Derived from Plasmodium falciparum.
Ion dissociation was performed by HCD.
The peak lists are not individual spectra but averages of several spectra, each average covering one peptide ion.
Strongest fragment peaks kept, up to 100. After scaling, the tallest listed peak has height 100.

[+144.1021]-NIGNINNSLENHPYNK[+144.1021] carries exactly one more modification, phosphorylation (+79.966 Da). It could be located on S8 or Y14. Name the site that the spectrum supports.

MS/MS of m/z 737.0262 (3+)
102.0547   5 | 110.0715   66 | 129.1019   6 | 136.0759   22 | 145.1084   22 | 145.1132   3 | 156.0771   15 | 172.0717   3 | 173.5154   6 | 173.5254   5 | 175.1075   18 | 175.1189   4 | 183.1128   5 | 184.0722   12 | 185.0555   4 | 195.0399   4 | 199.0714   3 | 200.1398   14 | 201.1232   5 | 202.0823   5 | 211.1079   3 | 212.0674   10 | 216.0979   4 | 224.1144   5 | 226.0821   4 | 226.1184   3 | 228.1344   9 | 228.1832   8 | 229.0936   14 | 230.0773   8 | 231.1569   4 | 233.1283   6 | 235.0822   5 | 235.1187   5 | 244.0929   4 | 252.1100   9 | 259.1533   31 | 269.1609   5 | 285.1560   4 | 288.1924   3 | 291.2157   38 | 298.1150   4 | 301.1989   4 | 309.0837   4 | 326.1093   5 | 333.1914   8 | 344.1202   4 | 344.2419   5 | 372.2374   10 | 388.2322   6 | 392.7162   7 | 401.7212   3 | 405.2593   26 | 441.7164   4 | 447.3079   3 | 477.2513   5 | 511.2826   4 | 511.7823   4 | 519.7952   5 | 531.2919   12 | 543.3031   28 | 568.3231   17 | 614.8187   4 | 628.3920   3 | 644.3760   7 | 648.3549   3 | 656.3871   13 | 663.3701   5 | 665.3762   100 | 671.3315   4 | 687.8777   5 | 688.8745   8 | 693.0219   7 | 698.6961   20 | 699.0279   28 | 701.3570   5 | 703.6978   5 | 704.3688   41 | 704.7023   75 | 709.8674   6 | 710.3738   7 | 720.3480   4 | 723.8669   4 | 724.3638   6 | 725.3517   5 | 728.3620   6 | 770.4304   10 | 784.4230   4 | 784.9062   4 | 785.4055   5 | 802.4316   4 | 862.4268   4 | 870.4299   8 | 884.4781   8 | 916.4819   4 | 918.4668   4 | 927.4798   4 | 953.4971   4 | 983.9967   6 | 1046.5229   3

Ion(s) y4(2+) at 333.1914, y3 at 568.3231 and y4 at 665.3762: match for S8, no match for Y14. The peptide is [+144.1021]-NIGNINNS[+79.9663]LENHPYNK[+144.1021], with the modification on S8.

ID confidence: 99%
Labelled peaks:
102.0547  imm. E
110.0715  imm. H
136.0759  imm. Y
145.1084  tag ion
172.0717  GN internal
200.1398  NI-CO internal
216.0979  EN-CO internal
224.1144  NH-CO internal
226.0821  EN-H2O internal
228.1344  NI internal
229.0936  NN internal
231.1569  a1
235.1187  HP internal
244.0929  EN internal
252.1100  NH internal
259.1533  b1
285.1560  IGN internal
291.2157  y1
333.1914  y4(2+)
344.2419  a2
372.2374  b2
388.2322  y2-NH3
401.7212  y5(2+)
405.2593  y2
543.3031  b4
568.3231  y3
628.3920  a5
648.3549  y4-NH3
656.3871  b5
665.3762  y4
704.3688  p-H3PO4(3+)
704.7023  p-H3PO4(3+) isotope
723.8669  b12-H3PO4(2+)
724.3638  b12-H3PO4(2+) isotope
728.3620  y11-H3PO4(2+)
770.4304  b6
784.9062  y12-H3PO4(2+)
785.4055  y5-NH3
802.4316  y5
870.4299  y14-H3PO4(2+)
884.4781  b7
916.4819  y6
953.4971  b8-H3PO4